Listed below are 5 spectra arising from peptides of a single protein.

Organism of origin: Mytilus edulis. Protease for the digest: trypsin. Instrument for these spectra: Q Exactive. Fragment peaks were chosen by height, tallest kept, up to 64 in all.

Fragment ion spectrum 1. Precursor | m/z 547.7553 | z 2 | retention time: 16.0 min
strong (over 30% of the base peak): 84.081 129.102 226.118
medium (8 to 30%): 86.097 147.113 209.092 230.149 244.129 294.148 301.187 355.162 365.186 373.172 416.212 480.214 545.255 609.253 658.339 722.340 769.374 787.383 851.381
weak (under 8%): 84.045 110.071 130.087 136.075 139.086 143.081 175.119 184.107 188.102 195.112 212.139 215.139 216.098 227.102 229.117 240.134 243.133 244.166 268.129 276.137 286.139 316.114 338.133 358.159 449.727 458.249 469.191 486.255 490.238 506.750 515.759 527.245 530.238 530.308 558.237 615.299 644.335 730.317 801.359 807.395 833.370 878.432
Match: DKEIEDAM(+15.99)K (0.99)
Assigned peaks:
y1-H2O	129.102
immonium K-NH3	84.081
b2-H2O	226.118
y7-CH4SO	787.383
y6-CH4SO	658.339
b2	244.129
b3	373.172
y6	722.340
y7	851.381
y1	147.113
y3	365.186
b3-H2O	355.162
y3-CH4SO	301.187
y5-CH4SO	545.255
y2	294.148
y5	609.253
y4-CH4SO	416.212
y2-CH4SO	230.149
y4	480.214
immonium L/I	86.097
y1-NH3	130.087
p-CH4SO++	515.759
y8++	490.238
y7-H2O	833.370
b2-NH3	227.102
b4	486.255
b6	730.317
b7	801.359
y2-H2O	276.137
internal-EDA	316.114
immonium E-H2O	84.045
b5	615.299
internal-IED	358.159

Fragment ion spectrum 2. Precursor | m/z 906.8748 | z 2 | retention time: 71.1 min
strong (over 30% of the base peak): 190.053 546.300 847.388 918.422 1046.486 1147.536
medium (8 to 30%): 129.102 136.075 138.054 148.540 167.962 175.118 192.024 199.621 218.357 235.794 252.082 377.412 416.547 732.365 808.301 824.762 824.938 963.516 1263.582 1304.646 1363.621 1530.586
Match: (+42.01)-M(+15.99)METDTQADADGSNLR (0.85) / (+42.01)-MM(+15.99)ETDTQADADGSNLR (0.10)
Same sequence; the site is what is uncertain.
Assigned peaks, taking the likeliest candidate:
b1	190.053
y9	918.422
y5	546.300
y8	847.388
y11	1147.536
y10	1046.486
y13	1363.621
y7	732.365
y1	175.118

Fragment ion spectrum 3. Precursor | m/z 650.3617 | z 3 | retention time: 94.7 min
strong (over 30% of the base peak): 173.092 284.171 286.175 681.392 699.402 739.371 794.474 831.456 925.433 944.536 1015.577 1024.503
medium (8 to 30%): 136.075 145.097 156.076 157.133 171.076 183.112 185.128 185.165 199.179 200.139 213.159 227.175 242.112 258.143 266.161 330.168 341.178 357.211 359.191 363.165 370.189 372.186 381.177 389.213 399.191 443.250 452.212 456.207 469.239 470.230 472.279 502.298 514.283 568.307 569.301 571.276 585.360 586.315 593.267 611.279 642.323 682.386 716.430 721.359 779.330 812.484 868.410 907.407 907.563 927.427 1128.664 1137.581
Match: QVSTAVLLIVGEPATADHK (0.99)
Assigned peaks:
y7	739.371
y9	925.433
y10	1024.503
b7-H2O	681.392
y2	284.171
b8-H2O	794.474
b7	699.402
b6-H2O	568.307
y13++	682.386
a2	200.139
y7-H2O	721.359
internal-PATAD	456.207
y5	571.276
y4	470.230
y11++	569.301
y2-H2O	266.161
b6	586.315
y11	1137.581
internal-PATADH	593.267
b8	812.484
b5-H2O	469.239
internal-VSTA	359.191
internal-LL	227.175
y7++	370.189
y3	399.191
internal-VL-CO	185.165
internal-VL	213.159
y8	868.410
y6	642.323
internal-PATA	341.178
internal-LL-CO	199.179
b9-H2O	907.563
Looks chimeric with: TAIAIDTIINQK, 2+, precursor 650.88. Ions: b2 173.092, b3 286.175, b4 357.211, y3 389.213, y4 502.298, y6 716.430, y7 831.456, y8 944.536, y9 1015.577, y10 1128.664

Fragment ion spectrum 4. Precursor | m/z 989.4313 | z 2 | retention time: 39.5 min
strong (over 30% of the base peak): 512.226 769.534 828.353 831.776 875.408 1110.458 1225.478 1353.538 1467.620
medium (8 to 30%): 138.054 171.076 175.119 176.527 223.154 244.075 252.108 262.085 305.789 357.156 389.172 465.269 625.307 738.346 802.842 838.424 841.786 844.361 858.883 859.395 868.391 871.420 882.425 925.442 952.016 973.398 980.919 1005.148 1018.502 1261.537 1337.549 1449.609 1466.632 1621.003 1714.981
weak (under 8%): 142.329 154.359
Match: C(+57.02)TIHLQDHETSC(+57.02)SAYR (0.99)
Assigned peaks:
y9	1110.458
y11	1353.538
b4	512.226
y10	1225.478
y12	1466.632
y7	844.361
p-NH3++	980.919
y14++	858.883
b5	625.307
b7	868.391
b3-H2O	357.156
b2	262.085
y8	973.398
y12-NH3	1449.609
y1	175.119
b2-H2O	244.075

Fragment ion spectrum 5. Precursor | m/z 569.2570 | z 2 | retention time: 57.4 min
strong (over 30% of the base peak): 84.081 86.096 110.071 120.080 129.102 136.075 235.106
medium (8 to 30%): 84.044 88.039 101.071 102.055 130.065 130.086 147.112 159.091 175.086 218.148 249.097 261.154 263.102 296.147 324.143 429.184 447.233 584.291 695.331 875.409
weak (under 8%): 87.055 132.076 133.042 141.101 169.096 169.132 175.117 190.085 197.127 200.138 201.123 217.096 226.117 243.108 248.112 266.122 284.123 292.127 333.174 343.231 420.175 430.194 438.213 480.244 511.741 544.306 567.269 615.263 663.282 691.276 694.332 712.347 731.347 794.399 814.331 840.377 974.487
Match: DFYQHWNK (0.99)
Assigned peaks:
a2	235.106
immonium Y	136.075
y1-H2O	129.102
immonium F	120.080
immonium K-NH3	84.081
immonium H	110.071
y1	147.112
y4	584.291
b2	263.102
internal-YQH	429.184
y3	447.233
internal-HW	324.143
y1-NH3	130.086
y2	261.154
y6	875.409
immonium Q-NH3	84.044
a1	88.039
immonium W	159.091
immonium Q	101.071
internal-HW-CO	296.147
y6++	438.213
immonium N	87.055
internal-YQ	292.127
y5	712.347
b5	691.276
y7++	511.741
internal-QH	266.122
a5	663.282
internal-YQHW	615.263
y4-NH3	567.269

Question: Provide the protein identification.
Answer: Microtubule-associated protein futsch,Electromotor neuron-associated protein 2 (MEDL_48354, A0A8S3TQ29).

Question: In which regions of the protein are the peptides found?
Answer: MMETDTQADADGSNLR (1-16), QVSTAVLLIVGEPATADHK (17-35), DKEIEDAMK (148-156), DFYQHWNK (405-412), CTIHLQDHETSCSAYR (1395-1410).

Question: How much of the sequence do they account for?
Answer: 68/1413 residues (5%).